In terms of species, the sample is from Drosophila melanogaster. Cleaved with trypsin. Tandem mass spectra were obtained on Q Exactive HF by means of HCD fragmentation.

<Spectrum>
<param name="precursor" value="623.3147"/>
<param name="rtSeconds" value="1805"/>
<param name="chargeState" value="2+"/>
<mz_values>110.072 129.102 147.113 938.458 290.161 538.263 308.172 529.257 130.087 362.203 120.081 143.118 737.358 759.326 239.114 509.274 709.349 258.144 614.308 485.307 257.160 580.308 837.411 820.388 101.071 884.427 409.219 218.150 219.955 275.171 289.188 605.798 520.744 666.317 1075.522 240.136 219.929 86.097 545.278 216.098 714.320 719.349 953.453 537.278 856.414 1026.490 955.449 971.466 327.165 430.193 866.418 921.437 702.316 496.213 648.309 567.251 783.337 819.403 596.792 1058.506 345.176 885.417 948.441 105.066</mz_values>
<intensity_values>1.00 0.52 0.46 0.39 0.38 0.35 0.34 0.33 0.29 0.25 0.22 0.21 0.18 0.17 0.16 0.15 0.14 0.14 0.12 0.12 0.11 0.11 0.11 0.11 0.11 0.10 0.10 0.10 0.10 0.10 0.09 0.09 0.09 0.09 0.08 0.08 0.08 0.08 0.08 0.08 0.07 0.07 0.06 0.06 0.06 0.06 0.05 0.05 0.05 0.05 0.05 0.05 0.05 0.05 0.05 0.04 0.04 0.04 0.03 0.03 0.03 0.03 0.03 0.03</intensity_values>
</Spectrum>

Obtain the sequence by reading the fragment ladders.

The neutral mass is 1244.615 Da for the 2+ precursor at m/z 623.3147.

y series, reading in from the C-terminus, initial value water plus a proton (19.018):
y1 147.113: +128.095 = K
y2 275.171: +128.058 = Q
y3 362.203: +87.032 = S
y4 509.274: +147.071 = F
y5 580.308: +71.034 = A
y6 709.349: +129.041 = E
y7 837.411: +128.062 = Q
y8 938.458: +101.047 = T
y9 1075.522: +137.064 = H
Delta (MH+ - last y): 170.10 = maybe A + V, or G + L/I; order not shown

Series: b; read from: N-terminus; start: a proton (1.007):
b? 308.172: +307.165 = a stretch of undetermined residues
b? 409.219: +101.047 = T
b? 537.278: +128.059 = Q
b? 666.317: +129.039 = E
b? 737.358: +71.041 = A
b? 884.427: +147.069 = F
b? 971.466: +87.039 = S
Beyond the last b ion, up to the whole peptide (MH+, less water): 256.15 = maybe K + Q; order not shown

These steps get as far as {170.10}HTQEAFSQK, leaving the gaps open.

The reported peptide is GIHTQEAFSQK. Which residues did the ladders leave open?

Gap 170.10 -> GI (170.106)
Calculated mass 1244.615 Da; observed 1244.615 Da.

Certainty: secure
Fragment matches: 86.097 = imm L/I, 101.071 = imm Q, 110.072 = imm H, 120.081 = imm F, 129.102 = y1-18, 130.087 = y1-17, 143.118 = a2, 147.113 = y1, 216.098 = int SQ, 239.114 = int HT, 257.160 = y2-18, 258.144 = y2-17, 275.171 = y2, 290.161 = b3-18, 308.172 = b3, 345.176 = y3-17, 362.203 = y3, 409.219 = b4, 430.193 = int TQEA, 496.213 = int HTQE, 509.274 = y4, 529.257 = y9-18^2, 537.278 = b5, 538.263 = y9^2, 580.308 = y5, 614.308 = precursor-18^2, 648.309 = b6-18, 666.317 = b6, 709.349 = y6, 719.349 = b7-18, 737.358 = b7, 819.403 = y7-18, 820.388 = y7-17, 837.411 = y7, 866.418 = b8-18, 884.427 = b8, 921.437 = y8-17, 938.458 = y8, 953.453 = b9-18, 971.466 = b9, 1075.522 = y9